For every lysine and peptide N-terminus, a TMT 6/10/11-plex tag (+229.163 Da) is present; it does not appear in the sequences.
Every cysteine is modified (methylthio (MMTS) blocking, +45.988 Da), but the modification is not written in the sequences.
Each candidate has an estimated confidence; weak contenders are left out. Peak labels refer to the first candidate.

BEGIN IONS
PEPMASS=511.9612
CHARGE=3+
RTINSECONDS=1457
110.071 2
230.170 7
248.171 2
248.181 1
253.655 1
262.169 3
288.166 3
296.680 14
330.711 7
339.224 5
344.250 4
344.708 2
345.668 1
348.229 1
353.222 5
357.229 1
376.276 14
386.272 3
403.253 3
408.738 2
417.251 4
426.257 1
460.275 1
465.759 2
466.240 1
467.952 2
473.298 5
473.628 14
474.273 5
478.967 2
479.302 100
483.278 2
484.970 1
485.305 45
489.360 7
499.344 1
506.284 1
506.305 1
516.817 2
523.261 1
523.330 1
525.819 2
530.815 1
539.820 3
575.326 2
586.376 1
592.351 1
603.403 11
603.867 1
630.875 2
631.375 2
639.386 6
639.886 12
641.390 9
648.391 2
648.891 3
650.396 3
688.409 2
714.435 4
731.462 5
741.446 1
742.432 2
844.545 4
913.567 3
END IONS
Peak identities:
110.071 Imm-H
230.170 cleaved tag
253.655 b2-NH3^2
262.169 b2^2
296.680 b3-H3PO4^2
345.668 b3^2
353.222 b4-H3PO4^2
376.276 y1
386.272 b1
417.251 b5-H3PO4^2
466.240 b5^2
474.273 b6-H3PO4^2
479.302 precursor-H3PO4^3
489.360 y2
506.305 b2-NH3
523.261 b6^2
523.330 b2
525.819 y7-H3PO4^2
530.815 b7-H3PO4^2
586.376 y3-NH3
592.351 b3-H3PO4
603.403 y3
714.435 y4-NH3
731.462 y4
844.545 y5
913.567 y6-H3PO4
Call: RHS(ph)IQNIK
Confidence in the match: 99%
Molecular formula: C58[13C]8H115N18[15N]2O19P
Calculated monoisotopic mass: 1532.8594 Da
Explained intensity: 56%
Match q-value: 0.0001
Source protein: FH1/FH2 domain-containing protein 3 (Fhod3, Q76LL6)
Organism: Mus musculus

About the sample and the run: Sampled organism(s): Mus musculus. Tissue proteins extracted, trypsin digested, TMT 10-plex labeled and pooled; acetyl-lysine immunoaffinity enrichment, then TiO2 phosphopeptide enrichment of flow-through; 2D nanoLC-MS/MS on Dionex UltiMate 3000 with Orbitrap Fusion Lumos, MS2 quantification. Recorded for this sample: strain: C57BL/6J; material: quadriceps muscle; extract: TiO2 phosphopeptide enrichment (acetyl-lysine flow-through); sex: male; mixed groups: young, aged, aged + Corylin, pooled reference. Enzymatic digestion was performed using trypsin. The measurements were made on Orbitrap Fusion Lumos.